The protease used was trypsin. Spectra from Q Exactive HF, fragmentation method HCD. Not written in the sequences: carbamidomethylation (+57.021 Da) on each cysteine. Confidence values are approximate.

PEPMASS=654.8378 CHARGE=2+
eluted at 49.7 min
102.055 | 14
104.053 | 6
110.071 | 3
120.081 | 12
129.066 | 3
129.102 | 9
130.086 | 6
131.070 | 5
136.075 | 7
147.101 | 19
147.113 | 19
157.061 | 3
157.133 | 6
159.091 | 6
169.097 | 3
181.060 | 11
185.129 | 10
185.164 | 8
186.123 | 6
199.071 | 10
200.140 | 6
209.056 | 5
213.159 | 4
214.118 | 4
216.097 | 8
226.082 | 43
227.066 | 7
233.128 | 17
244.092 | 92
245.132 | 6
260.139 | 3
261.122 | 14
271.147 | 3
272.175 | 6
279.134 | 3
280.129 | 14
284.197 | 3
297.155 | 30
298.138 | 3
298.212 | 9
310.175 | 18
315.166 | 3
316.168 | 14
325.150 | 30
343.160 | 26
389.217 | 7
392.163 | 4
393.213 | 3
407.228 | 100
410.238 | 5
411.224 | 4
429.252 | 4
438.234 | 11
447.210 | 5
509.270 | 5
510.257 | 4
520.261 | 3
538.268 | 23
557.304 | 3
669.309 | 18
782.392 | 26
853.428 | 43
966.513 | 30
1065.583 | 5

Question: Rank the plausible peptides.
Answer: ENVLAIMMPYK
Conf.: near certain

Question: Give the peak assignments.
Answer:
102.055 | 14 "a1"
104.053 | 6 "imm. M"
110.071 | 3 "unknown"
120.081 | 12 "unknown"
129.066 | 3 "unknown"
129.102 | 9 "y1-H2O"
130.086 | 6 "y1-NH3"
131.070 | 5 "unknown"
136.075 | 7 "imm. Y"
147.101 | 19 "unknown"
147.113 | 19 "y1"
157.061 | 3 "unknown"
157.133 | 6 "LA-CO internal"
159.091 | 6 "unknown"
169.097 | 3 "unknown"
181.060 | 11 "unknown"
185.129 | 10 "LA internal"
185.164 | 8 "VL-CO internal"
186.123 | 6 "NV-CO internal"
199.071 | 10 "unknown"
200.140 | 6 "unknown"
209.056 | 5 "unknown"
213.159 | 4 "VL internal"
214.118 | 4 "NV internal"
216.097 | 8 "a2"
226.082 | 43 "b2-H2O"
227.066 | 7 "b2-NH3"
233.128 | 17 "PY-CO internal"
244.092 | 92 "b2"
245.132 | 6 "IM internal"
260.139 | 3 "unknown"
261.122 | 14 "PY internal"
271.147 | 3 "unknown"
272.175 | 6 "unknown"
279.134 | 3 "unknown"
280.129 | 14 "unknown"
284.197 | 3 "VLA internal"
297.155 | 30 "unknown"
298.138 | 3 "unknown"
298.212 | 9 "LAI internal"
310.175 | 18 "y2"
315.166 | 3 "a3"
316.168 | 14 "AIM internal"
325.150 | 30 "b3-H2O"
343.160 | 26 "b3"
389.217 | 7 "y3-H2O"
392.163 | 4 "MPY internal"
393.213 | 3 "unknown"
407.228 | 100 "y3"
410.238 | 5 "unknown"
411.224 | 4 "unknown"
429.252 | 4 "LAIM internal"
438.234 | 11 "b4-H2O"
447.210 | 5 "AIMM internal"
509.270 | 5 "b5-H2O"
510.257 | 4 "b5-NH3"
520.261 | 3 "y4-H2O"
538.268 | 23 "y4"
557.304 | 3 "unknown"
669.309 | 18 "y5"
782.392 | 26 "y6"
853.428 | 43 "y7"
966.513 | 30 "y8"
1065.583 | 5 "y9"

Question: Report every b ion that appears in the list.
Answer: b2 and b3.

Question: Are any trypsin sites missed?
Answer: It has none.

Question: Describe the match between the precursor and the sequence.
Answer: Error -0.5 ppm vs. calculated m/z 654.8382.